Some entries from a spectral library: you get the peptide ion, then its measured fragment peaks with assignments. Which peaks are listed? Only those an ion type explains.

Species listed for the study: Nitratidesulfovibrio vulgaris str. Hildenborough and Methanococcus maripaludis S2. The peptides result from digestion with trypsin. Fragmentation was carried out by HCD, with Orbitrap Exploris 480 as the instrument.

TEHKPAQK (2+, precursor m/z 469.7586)
110.072, int 30 [imm(H)]
129.103, int 31 [y1-H2O]
130.087, int 12 [y1-NH3]
147.113, int 21 [y1]
203.104, int 34 [a2]
231.099, int 15 [b2]
257.162, int 5 [y2-H2O]
258.145, int 8 [y2-NH3]
266.162, int 21 [int HK]
267.110, int 2 [int EH]
275.173, int 6 [y2]
297.157, int 10 [b5(2+)]
350.147, int 5 [b3-H2O]
354.713, int 100 [y6(2+)]
368.159, int 30 [b3]
388.192, int 7 [b7-NH3(2+)]
396.706, int 3 [b7(2+)]
410.229, int 16 [y7-H2O(2+)]
419.235, int 11 [y7(2+)]
425.252, int 5 [y4-H2O]
426.237, int 5 [y4-NH3]
443.263, int 76 [y4]
460.752, int 17 [p-H2O(2+)]
478.241, int 2 [b4-H2O]
496.253, int 19 [b4]
554.336, int 4 [y5-NH3]
571.360, int 35 [y5]
664.340, int 5 [b6]
708.416, int 40 [y6]
792.406, int 11 [b7]
837.460, int 3 [y7]
Confidence: 0.99

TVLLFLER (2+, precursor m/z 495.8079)
120.081, int 3 [imm(F)]
173.129, int 82 [a2]
175.120, int 9 [y1]
199.181, int 8 [int LL-CO]
201.124, int 38 [b2]
227.176, int 4 [int LL]
233.166, int 1 [int LF-CO]
261.161, int 1 [int LF]
287.136, int 2 [y2-NH3]
296.198, int 1 [b3-H2O]
304.163, int 3 [y2]
314.209, int 11 [b3]
374.246, int 3 [int LLF]
400.223, int 2 [y3-NH3]
417.247, int 8 [y3]
547.290, int 2 [y4-NH3]
564.316, int 46 [y4]
660.379, int 1 [y5-NH3]
677.401, int 45 [y5]
773.461, int 1 [y6-NH3]
790.486, int 100 [y6]
889.554, int 2 [y7]
Confidence: 0.99

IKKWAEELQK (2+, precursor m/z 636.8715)
101.108, int 4 [imm(K)]
129.102, int 100 [y1-H2O]
130.087, int 10 [y1-NH3]
147.113, int 22 [y1]
242.187, int 9 [b2]
257.163, int 4 [y2-H2O]
258.146, int 7 [y2-NH3]
516.284, int 12 [y8(2+)]
517.299, int 4 [y4]
580.330, int 13 [y9(2+)]
717.373, int 15 [y6]
885.473, int 6 [b7]
903.460, int 28 [y7]
998.580, int 4 [b8]
1013.555, int 6 [y8-H2O]
1014.544, int 4 [y8-NH3]
1031.558, int 25 [y8]
Confidence: 0.99